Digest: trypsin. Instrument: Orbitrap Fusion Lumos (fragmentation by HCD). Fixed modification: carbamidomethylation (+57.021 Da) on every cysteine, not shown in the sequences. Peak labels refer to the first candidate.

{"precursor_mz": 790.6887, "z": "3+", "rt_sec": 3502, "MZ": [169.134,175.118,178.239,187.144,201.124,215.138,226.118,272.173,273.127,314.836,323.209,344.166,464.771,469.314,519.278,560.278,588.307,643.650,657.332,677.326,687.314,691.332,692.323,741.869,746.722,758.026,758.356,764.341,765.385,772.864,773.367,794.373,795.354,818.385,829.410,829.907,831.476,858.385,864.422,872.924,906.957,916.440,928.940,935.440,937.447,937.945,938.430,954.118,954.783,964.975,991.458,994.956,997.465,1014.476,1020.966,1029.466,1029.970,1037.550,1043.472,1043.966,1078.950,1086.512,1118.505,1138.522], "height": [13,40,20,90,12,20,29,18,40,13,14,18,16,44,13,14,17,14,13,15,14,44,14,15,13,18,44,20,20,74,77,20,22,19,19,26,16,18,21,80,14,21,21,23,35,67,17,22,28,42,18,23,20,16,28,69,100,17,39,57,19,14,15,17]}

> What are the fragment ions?
y(1) (175.118); a(2) (187.144); b(2) (215.138); y(5) (657.332); y(11)++ (691.332); precursor-H3PO4+++ (758.026); precursor-H3PO4+++ isotope (758.356); y(12)++ (772.864); y(12)++ isotope (773.367); y(13)++ (829.410); y(13)++ isotope (829.907); y(14)++ (872.924); y(15)++ (937.447); y(15)++ isotope (937.945); y(16)++ (994.956); y(17)-H3PO4++ (1029.466); y(17)-H3PO4++ isotope (1029.970)

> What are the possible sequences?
{"TLS[Phospho]DESIYSSQREHFFTSR": "confident"}